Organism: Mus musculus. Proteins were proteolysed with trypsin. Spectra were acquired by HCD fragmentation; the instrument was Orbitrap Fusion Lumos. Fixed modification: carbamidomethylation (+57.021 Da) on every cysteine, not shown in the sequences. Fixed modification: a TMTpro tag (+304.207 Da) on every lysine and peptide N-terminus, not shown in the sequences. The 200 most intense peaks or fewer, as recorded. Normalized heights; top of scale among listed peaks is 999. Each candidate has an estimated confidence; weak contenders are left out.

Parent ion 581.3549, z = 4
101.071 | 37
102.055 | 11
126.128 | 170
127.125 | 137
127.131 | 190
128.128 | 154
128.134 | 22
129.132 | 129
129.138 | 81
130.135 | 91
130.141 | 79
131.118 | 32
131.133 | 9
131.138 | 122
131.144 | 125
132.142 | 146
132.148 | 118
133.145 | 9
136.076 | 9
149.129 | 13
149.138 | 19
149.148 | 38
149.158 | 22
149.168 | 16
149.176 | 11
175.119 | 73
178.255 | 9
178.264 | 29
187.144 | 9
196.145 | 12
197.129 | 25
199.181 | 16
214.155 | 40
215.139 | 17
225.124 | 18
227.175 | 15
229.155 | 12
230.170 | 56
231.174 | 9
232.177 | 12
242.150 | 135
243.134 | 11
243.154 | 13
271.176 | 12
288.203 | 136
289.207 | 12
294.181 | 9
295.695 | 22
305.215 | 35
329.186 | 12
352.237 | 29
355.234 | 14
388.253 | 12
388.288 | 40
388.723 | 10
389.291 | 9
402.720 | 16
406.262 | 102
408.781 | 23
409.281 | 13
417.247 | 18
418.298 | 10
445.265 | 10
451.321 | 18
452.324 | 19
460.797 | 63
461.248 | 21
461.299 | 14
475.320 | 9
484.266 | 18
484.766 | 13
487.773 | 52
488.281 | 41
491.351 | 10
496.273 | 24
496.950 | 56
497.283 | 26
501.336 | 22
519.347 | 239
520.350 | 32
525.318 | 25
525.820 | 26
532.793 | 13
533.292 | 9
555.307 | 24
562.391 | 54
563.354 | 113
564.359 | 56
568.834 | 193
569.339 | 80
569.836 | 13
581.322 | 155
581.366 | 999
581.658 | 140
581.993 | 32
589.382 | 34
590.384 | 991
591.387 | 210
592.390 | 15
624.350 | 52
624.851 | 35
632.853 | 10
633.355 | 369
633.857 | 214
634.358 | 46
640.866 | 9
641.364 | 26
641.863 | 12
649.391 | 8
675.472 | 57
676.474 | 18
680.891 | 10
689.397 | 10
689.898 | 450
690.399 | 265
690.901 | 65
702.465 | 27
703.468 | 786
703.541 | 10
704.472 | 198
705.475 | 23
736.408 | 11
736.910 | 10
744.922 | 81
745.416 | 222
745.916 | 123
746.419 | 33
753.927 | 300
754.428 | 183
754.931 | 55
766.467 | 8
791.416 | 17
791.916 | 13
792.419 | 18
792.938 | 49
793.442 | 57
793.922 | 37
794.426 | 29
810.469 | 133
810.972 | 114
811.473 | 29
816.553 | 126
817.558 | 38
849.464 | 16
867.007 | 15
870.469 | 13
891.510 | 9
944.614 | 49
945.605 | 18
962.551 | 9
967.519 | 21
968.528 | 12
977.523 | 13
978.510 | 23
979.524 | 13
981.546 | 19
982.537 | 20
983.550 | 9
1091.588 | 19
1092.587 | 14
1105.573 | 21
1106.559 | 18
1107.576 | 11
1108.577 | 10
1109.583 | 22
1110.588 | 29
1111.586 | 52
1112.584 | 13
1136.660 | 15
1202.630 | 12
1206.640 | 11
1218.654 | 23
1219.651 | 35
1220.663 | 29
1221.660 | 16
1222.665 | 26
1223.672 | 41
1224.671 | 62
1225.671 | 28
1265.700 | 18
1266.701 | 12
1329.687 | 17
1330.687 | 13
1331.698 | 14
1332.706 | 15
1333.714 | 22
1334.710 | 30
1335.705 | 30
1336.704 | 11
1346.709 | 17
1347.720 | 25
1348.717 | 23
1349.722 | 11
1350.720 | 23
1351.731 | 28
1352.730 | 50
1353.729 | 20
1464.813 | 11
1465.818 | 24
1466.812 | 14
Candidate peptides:
1. TLAILQIESEKAELR [0.99]
Precursor mass error: +3.8 ppm | Share of listed intensity explained: 69% | Backbone bonds with an ion: 14 of 14 | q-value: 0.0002 | Protein match: NADH dehydrogenase [ubiquinone] 1 beta subcomplex subunit 5, mitochondrial (Ndufb5, Q9CQH3) | Residues: 136-150 | Species: Mus musculus | Residues the ladder does not order: none
Identified fragments: 101.071 (immonium Q) | 102.055 (immonium E) | 126.128 (reporter) | 127.125 (reporter) | 127.131 (reporter) | 128.128 (reporter) | 128.134 (reporter) | 129.132 (reporter) | 129.138 (reporter) | 130.135 (reporter) | 130.141 (reporter) | 131.133 (reporter) | 131.138 (reporter) | 131.144 (reporter) | 132.142 (reporter) | 132.148 (reporter) | 133.145 (reporter) | 175.119 (y1) | 199.181 (internal IL-CO) | 214.155 (internal LQ-CO) | 215.139 (internal IE-CO) | 225.124 (internal IE-H2O) | 227.175 (internal IL) | 242.150 (internal LQ) | 243.134 (internal IE) | 243.154 (internal LQ isotope) | 271.176 (y2-NH3) | 288.203 (y2) | 289.207 (y2 isotope) | 305.215 (intact tag) | 355.234 (internal ILQ) | 406.262 (b1) | 417.247 (y3) | 460.797 (y5^2+) | 461.299 (y5^2+ isotope) | 488.281 (y4) | 491.351 (a2) | 501.336 (b2-H2O) | 519.347 (b2) | 520.350 (b2 isotope) | 525.318 (y6^2+) | 525.820 (y6^2+ isotope) | 562.391 (a3) | 568.834 (y7^2+) | 569.339 (y7^2+ isotope) | 569.836 (y7^2+ 2nd isotope) | 590.384 (b3) | 591.387 (b3 isotope) | 592.390 (b3 2nd isotope) | 624.350 (y8-H2O^2+) | 624.851 (y8-H2O^2+ isotope) | 633.355 (y8^2+) | 633.857 (y8^2+ isotope) | 634.358 (y8^2+ 2nd isotope) | 675.472 (a4) | 676.474 (a4 isotope) | 680.891 (y9-H2O^2+) | 689.898 (y9^2+) | 690.399 (y9^2+ isotope) | 690.901 (y9^2+ 2nd isotope) | 703.468 (b4) | 704.472 (b4 isotope) | 705.475 (b4 2nd isotope) | 744.922 (y10-H2O^2+) | 745.416 (y10-NH3^2+) | 745.916 (y10-NH3^2+ isotope) | 746.419 (y10-NH3^2+ 2nd isotope) | 753.927 (y10^2+) | 754.428 (y10^2+ isotope) | 754.931 (y10^2+ 2nd isotope) | 810.469 (y11^2+) | 810.972 (y11^2+ isotope) | 811.473 (y11^2+ 2nd isotope) | 816.553 (b5) | 817.558 (b5 isotope) | 867.007 (y12^2+) | 944.614 (b6) | 1136.660 (y7) | 1265.700 (y8) | 1266.701 (y8 isotope)